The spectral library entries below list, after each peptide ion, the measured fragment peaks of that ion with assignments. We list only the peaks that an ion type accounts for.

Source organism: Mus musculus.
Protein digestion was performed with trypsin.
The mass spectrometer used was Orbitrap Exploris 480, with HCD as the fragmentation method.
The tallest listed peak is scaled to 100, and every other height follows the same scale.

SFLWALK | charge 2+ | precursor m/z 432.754
120.081	44	imm. F
129.102	14	y1-18
130.086	7	y1-17
147.113	30	y1
207.113	100	a2
235.107	20	b2
242.187	4	y2-18
260.197	31	y2
331.234	12	y3
371.207	15	internal LWA
517.313	22	y4
630.397	38	y5
777.461	4	y6
Estimated probability: 0.99

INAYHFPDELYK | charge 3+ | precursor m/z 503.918
110.071	72	imm. H
120.081	49	imm. F
129.102	51	y1-18
130.086	28	y1-17
136.076	77	imm. Y
147.113	49	y1
158.093	19	internal NA-28
186.088	19	internal NA
200.139	9	a2
211.108	10	b2-17
228.135	19	b2
257.140	7	internal HF-28
285.135	15	internal HF
301.129	14	internal YH
310.176	31	y2
342.131	8	internal PDE
349.152	11	internal NAY
372.166	26	internal AYH
382.695	10	y6^2+
423.262	11	y3
448.198	9	internal YHF
455.213	10	internal PDEL
524.758	50	y8^2+
552.302	15	y4
606.286	17	y9^2+
618.281	8	internal PDELY
641.814	26	y10^2+
667.331	7	y5
690.320	33	y11-17^2+
698.830	61	y11^2+
764.384	100	y6
911.452	69	y7
1048.502	27	y8
1070.450	7	b9-17
1087.488	16	b9
Estimated probability: 0.99

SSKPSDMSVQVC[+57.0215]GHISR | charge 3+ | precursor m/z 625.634
110.071	13	imm. H
129.115	7	imm. R
133.042	10	imm. C(cam)
175.119	25	y1
198.123	8	internal SK-18
216.134	19	internal SK
262.151	19	y2
285.158	8	y5^2+
300.117	22	internal PSD
303.166	10	b3
365.174	13	y6^2+
375.235	15	y3
410.675	7	b8^2+
414.707	10	y7^2+
431.156	10	internal PSDM
469.733	13	y8-18^2+
470.229	15	b5-17
478.737	7	y8^2+
512.291	9	y4
518.190	11	internal PSDMS
524.911	13	y14^3+
567.612	15	y15^3+
569.316	30	y5
571.788	7	y10^2+
602.278	7	b6
619.957	7	precursor-17^3+
637.305	10	y11^2+
694.824	7	y12^2+
729.347	98	y6
738.336	13	y13^2+
778.355	17	y14-17^2+
786.867	100	y14^2+
802.332	16	b8-18
820.347	22	b8
828.415	66	y7
919.418	17	b9
939.448	12	y8-17
956.474	64	y8
1047.469	13	b10
1055.529	14	y9
1142.567	16	y10
Estimated probability: 0.99